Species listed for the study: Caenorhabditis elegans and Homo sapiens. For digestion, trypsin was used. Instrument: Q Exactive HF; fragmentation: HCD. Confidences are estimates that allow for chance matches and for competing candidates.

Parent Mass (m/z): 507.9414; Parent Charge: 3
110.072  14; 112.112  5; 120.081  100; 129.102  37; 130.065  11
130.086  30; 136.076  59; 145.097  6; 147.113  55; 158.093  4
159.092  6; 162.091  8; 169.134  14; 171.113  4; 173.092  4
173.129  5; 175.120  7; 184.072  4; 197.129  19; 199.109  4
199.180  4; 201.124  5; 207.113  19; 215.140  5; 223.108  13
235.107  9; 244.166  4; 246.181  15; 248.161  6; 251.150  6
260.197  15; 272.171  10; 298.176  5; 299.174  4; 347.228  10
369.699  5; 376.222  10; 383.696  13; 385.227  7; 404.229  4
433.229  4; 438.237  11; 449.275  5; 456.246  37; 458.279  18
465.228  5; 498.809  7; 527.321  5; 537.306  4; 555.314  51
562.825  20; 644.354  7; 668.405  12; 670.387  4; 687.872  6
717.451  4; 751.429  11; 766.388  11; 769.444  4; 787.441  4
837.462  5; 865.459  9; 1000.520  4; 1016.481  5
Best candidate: FSYPTRPDAQVLK
Reliability: 99%
Elemental formula: C70H108N18O20 | Calculated monoisotopic mass: 1520.7987 Da | Precursor error: +2.4 ppm | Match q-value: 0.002
Assignments: 120.081 (imm F) | 129.102 (y1-H2O) | 130.086 (y1-NH3) | 136.076 (imm Y) | 147.113 (y1) | 207.113 (a2) | 235.107 (b2) | 244.166 (y4^2+) | 260.197 (y2) | 299.174 (int. AQV) | 562.825 (y10^2+) | 644.354 (y11^2+) | 687.872 (y12^2+)